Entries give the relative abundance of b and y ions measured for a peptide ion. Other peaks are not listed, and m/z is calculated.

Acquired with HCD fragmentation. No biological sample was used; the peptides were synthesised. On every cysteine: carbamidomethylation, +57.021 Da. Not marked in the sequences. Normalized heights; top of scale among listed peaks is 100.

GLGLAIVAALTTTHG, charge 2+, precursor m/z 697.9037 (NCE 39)
171.113 / 72 <b2>
213.098 / 100 <y2>
228.134 / 86 <b3>
314.146 / 39 <y3>
341.218 / 21 <b4>
412.255 / 28 <b5>
415.194 / 31 <y4>
516.241 / 36 <y5>
525.340 / 5 <b6>
629.325 / 16 <y6>
700.362 / 18 <y7>
771.400 / 25 <y8>
870.468 / 24 <y9>
983.552 / 8 <y10>
1054.589 / 8 <y11>

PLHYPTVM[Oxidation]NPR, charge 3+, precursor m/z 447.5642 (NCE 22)
175.119 / 4 <y1>
267.129 / 17 <y4^2>
272.172 / 19 <y2>
316.663 / 14 <y5^2>
348.203 / 20 <b3>
355.187 / 38 <b6^2>
386.215 / 34 <y3>
404.721 / 14 <b7^2>
415.713 / 50 <y7^2>
478.239 / 17 <b8^2>
497.245 / 17 <y8^2>
511.266 / 36 <b4>
533.250 / 100 <y4>
535.260 / 5 <b9^2>
632.318 / 39 <y5>
709.367 / 46 <b6>
733.366 / 12 <y6>
808.435 / 11 <b7>

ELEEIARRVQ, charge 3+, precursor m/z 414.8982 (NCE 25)
147.076 / 2 <y1>
243.134 / 1 <b2>
279.677 / 1 <y4^2>
315.196 / 10 <y5^2>
371.738 / 18 <y6^2>
402.246 / 1 <y3>
436.259 / 41 <y7^2>
500.780 / 100 <y8^2>
557.322 / 6 <y9^2>

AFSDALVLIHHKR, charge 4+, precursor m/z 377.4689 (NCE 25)
175.119 / 10 <y1>
219.113 / 9 <b2>
220.640 / 2 <y3^2>
268.505 / 4 <y6^3>
289.169 / 43 <y4^2>
301.528 / 4 <y7^3>
303.214 / 5 <y2>
306.145 / 2 <b3>
339.222 / 1 <y8^3>
345.712 / 37 <y5^2>
402.254 / 84 <y6^2>
421.172 / 12 <b4>
440.273 / 28 <y3>
451.788 / 100 <y7^2>
479.277 / 1 <y12^3>
492.209 / 22 <b5>
508.330 / 16 <y8^2>
543.848 / 19 <y9^2>
577.332 / 34 <y4>
601.362 / 11 <y10^2>
605.293 / 7 <b6>
644.878 / 8 <y11^2>
690.416 / 17 <y5>
803.500 / 7 <y6>
902.568 / 2 <y7>

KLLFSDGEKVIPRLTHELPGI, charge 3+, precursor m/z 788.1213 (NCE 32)
132.102 / 4 <y1>
189.123 / 4 <y2>
242.186 / 5 <b2>
286.176 / 100 <y3>
355.270 / 5 <b3>
399.260 / 7 <y4>
502.339 / 3 <b4>
559.316 / 2 <b10^2>
704.398 / 4 <b6>
890.462 / 4 <b8>
918.031 / 4 <b16^2>
982.552 / 20 <b17^2>
1004.547 / 3 <y18^2>
1018.557 / 2 <b9>
1039.094 / 26 <b18^2>
1061.089 / 5 <y19^2>
1132.647 / 4 <y10>
1230.709 / 2 <b11>

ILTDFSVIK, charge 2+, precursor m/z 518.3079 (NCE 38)
147.113 / 45 <y1>
227.175 / 54 <b2>
260.197 / 79 <y2>
328.223 / 3 <b3>
359.265 / 30 <y3>
443.250 / 1 <b4>
446.297 / 44 <y4>
593.366 / 59 <y5>
708.393 / 30 <y6>
776.419 / 1 <b7>
809.440 / 100 <y7>
922.524 / 28 <y8>

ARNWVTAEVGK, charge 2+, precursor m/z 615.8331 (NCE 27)
147.113 / 22 <y1>
204.134 / 79 <y2>
228.146 / 2 <b2>
303.203 / 48 <y3>
400.214 / 7 <b7^2>
432.245 / 7 <y4>
464.735 / 14 <b8^2>
503.282 / 8 <y5>
514.270 / 2 <b9^2>
528.268 / 2 <b4>
604.330 / 15 <y6>
627.336 / 20 <b5>
703.398 / 7 <y7>
728.384 / 11 <b6>
799.421 / 21 <b7>
889.478 / 2 <y8>
928.464 / 100 <b8>
1003.521 / 7 <y9>
1027.532 / 63 <b9>
1084.553 / 28 <b10>

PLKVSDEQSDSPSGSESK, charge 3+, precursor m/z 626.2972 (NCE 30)
147.113 / 12 <y1>
211.144 / 11 <b2>
234.145 / 15 <y2>
339.239 / 13 <b3>
346.167 / 57 <y7^2>
389.682 / 19 <y8^2>
438.307 / 6 <b4>
449.237 / 17 <b8^2>
450.219 / 7 <y4>
492.753 / 6 <b9^2>
507.241 / 17 <y5>
550.267 / 30 <b10^2>
593.783 / 15 <b11^2>
594.273 / 38 <y6>
640.366 / 8 <b6>
691.326 / 100 <y7>
769.409 / 15 <b7>
778.358 / 46 <y8>
833.874 / 14 <y16^2>
890.416 / 16 <y17^2>
893.385 / 31 <y9>
897.468 / 6 <b8>
980.417 / 39 <y10>
1186.559 / 7 <b11>

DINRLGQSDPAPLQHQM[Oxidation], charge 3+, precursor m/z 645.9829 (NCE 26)
166.053 / 41 <y1>
229.118 / 15 <b2>
294.112 / 55 <y2>
385.187 / 84 <y6^2>
431.171 / 8 <y3>
469.232 / 45 <y8^2>
500.246 / 18 <b9^2>
548.773 / 28 <b10^2>
584.291 / 12 <b11^2>
612.346 / 15 <b5>
753.389 / 9 <b14^2>
769.366 / 100 <y6>
797.426 / 12 <b7>
840.403 / 13 <y7>
884.458 / 13 <b8>
937.456 / 28 <y8>
999.485 / 64 <b9>
1167.575 / 22 <b11>

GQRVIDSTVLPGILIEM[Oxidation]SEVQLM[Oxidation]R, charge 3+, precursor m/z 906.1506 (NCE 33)
175.119 / 29 <y1>
322.154 / 18 <y2>
435.238 / 11 <y3>
478.762 / 15 <b9^2>
563.297 / 29 <y4>
662.365 / 16 <y5>
668.883 / 15 <b13^2>
669.368 / 17 <b6>
791.408 / 21 <y6>
824.426 / 15 <y14^2>
857.448 / 16 <b8>
878.440 / 28 <y7>
956.516 / 67 <b9>
1069.600 / 100 <b10>
1154.518 / 30 <y9>
1223.674 / 15 <b12>
1267.602 / 15 <y10>
1336.758 / 15 <b13>
1380.686 / 16 <y11>